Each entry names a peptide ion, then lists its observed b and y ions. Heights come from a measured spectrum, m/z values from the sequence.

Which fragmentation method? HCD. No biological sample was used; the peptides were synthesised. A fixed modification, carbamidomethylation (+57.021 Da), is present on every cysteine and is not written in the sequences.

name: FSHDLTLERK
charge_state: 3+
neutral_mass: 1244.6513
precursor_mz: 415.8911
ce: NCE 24
productMz: [147.11, 152.11, 235.11, 244.10, 273.17, 303.21, 323.70, 351.17, 372.17, 380.24, 432.26, 437.75, 487.19, 506.28, 545.34, 549.80, 600.28, 646.39, 701.33, 759.47, 874.50]
height: [3, 6, 12, 3, 10, 6, 9, 5, 3, 9, 37, 12, 17, 81, 41, 100, 9, 14, 10, 6, 10]
ion: ["y1+", "y2++", "b2+", "b4++", "y4++", "y2+", "y5++", "b6++", "b3+", "y6++", "y3+", "y7++", "b4+", "y8++", "y4+", "y9++", "b5+", "y5+", "b6+", "y6+", "y7+"]

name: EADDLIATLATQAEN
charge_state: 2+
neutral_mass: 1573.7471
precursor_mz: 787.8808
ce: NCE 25
productMz: [133.06, 201.09, 262.10, 316.11, 333.14, 431.14, 461.20, 544.22, 562.25, 633.28, 657.31, 728.35, 746.37, 829.39, 847.42, 918.45, 942.48, 1013.51, 1031.54, 1114.56, 1144.62, 1242.62, 1313.66, 1442.70]
height: [73, 26, 36, 9, 46, 21, 37, 87, 68, 83, 100, 53, 79, 51, 49, 66, 27, 32, 15, 9, 2, 8, 15, 4]
ion: ["y1+", "b2+", "y2+", "b3+", "y3+", "b4+", "y4+", "b5+", "y5+", "y6+", "b6+", "b7+", "y7+", "b8+", "y8+", "y9+", "b9+", "b10+", "y10+", "b11+", "y11+", "b12+", "b13+", "b14+"]

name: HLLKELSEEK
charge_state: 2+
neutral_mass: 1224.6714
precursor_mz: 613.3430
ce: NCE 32
productMz: [147.11, 251.15, 276.16, 364.23, 405.20, 431.73, 475.77, 492.23, 492.33, 540.29, 544.81, 605.31, 621.37, 734.36, 734.46, 821.49, 862.45, 950.53, 975.54, 1079.57, 1088.62]
height: [26, 100, 21, 16, 4, 4, 3, 14, 2, 6, 13, 14, 5, 16, 3, 3, 26, 13, 89, 12, 23]
ion: ["y1+", "b2+", "y2+", "b3+", "y3+", "y7++", "b8++", "y4+", "b4+", "b9++", "y9++", "y5+", "b5+", "y6+", "b6+", "b7+", "y7+", "b8+", "y8+", "b9+", "y9+"]

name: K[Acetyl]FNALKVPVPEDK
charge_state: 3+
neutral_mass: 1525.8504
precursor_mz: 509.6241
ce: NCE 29
productMz: [147.11, 244.62, 262.14, 318.18, 342.68, 372.72, 392.22, 422.26, 432.22, 470.78, 488.24, 503.26, 520.32, 548.32, 587.30, 605.35, 616.35, 633.37, 678.88, 684.36, 744.44, 783.42, 843.51, 911.52, 1039.63]
height: [7, 2, 17, 9, 29, 3, 4, 20, 9, 8, 100, 26, 2, 2, 8, 14, 32, 2, 11, 85, 12, 11, 15, 3, 3]
ion: ["y1+", "y4++", "y2+", "b2+", "y6++", "b6++", "y7++", "b7++", "b3+", "b8++", "y4+", "b4+", "b9++", "y10++", "y5+", "y11++", "b5+", "b11++", "y12++", "y6+", "b6+", "y7+", "b7+", "y8+", "b9+"]

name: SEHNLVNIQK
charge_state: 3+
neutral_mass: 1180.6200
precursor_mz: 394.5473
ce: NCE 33
productMz: [147.11, 217.08, 234.60, 275.17, 291.14, 354.14, 388.26, 468.18, 502.30, 581.27, 601.37, 680.34, 794.38]
height: [12, 1, 3, 34, 4, 34, 16, 100, 60, 64, 7, 5, 3]
ion: ["y1+", "b2+", "b4++", "y2+", "b5++", "b3+", "y3+", "b4+", "y4+", "b5+", "y5+", "b6+", "b7+"]

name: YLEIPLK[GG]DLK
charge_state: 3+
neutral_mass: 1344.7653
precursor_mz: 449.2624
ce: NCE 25
productMz: [147.11, 260.20, 277.15, 309.18, 375.22, 406.20, 414.25, 470.79, 519.28, 535.32, 543.80, 591.86, 617.36, 730.45, 827.50, 940.58]
height: [11, 42, 33, 2, 15, 41, 100, 11, 21, 5, 1, 5, 42, 9, 41, 2]
ion: ["y1+", "y2+", "b2+", "y4++", "y3+", "b3+", "y6++", "y7++", "b4+", "y8++", "b8++", "y9++", "y4+", "y5+", "y6+", "y7+"]

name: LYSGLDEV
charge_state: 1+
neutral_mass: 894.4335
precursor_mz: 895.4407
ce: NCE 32
productMz: [118.09, 247.13, 277.15, 362.16, 364.19, 421.21, 475.24, 532.26, 534.29, 619.29, 649.32, 778.36, 782.36]
height: [4, 19, 100, 32, 30, 68, 11, 6, 19, 25, 21, 11, 8]
ion: ["y1+", "y2+", "b2+", "y3+", "b3+", "b4+", "y4+", "y5+", "b5+", "y6+", "b6+", "b7+", "y7+"]

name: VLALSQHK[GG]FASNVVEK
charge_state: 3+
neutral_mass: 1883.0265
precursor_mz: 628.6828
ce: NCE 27
productMz: [147.11, 213.16, 276.16, 284.20, 375.22, 636.84, 675.37, 700.87, 744.38, 746.40, 755.41, 800.93, 836.44, 892.99, 893.47, 1135.61]
height: [3, 18, 4, 7, 2, 4, 3, 1, 23, 5, 2, 23, 100, 20, 22, 2]
ion: ["y1+", "b2+", "y2+", "b3+", "y3+", "y10++", "y6+", "y11++", "y12++", "y7+", "b13++", "y13++", "y14++", "y15++", "y8+", "y9+"]

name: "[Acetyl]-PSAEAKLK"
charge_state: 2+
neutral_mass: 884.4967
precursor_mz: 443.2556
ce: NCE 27
productMz: [147.11, 227.10, 260.20, 298.14, 330.21, 388.29, 427.18, 459.33, 498.22, 588.37, 626.31, 659.41, 739.40, 746.44]
height: [12, 28, 8, 11, 3, 7, 7, 23, 5, 42, 1, 37, 10, 100]
ion: ["y1+", "b2+", "y2+", "b3+", "y6++", "y3+", "b4+", "y4+", "b5+", "y5+", "b6+", "y6+", "b7+", "y7+"]

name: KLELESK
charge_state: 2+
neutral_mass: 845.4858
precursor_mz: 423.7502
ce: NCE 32
productMz: [147.11, 234.14, 242.19, 363.19, 371.23, 476.27, 484.31, 605.31, 613.36, 700.39, 718.40]
height: [97, 100, 18, 6, 9, 18, 9, 26, 18, 9, 62]
ion: ["y1+", "y2+", "b2+", "y3+", "b3+", "y4+", "b4+", "y5+", "b5+", "b6+", "y6+"]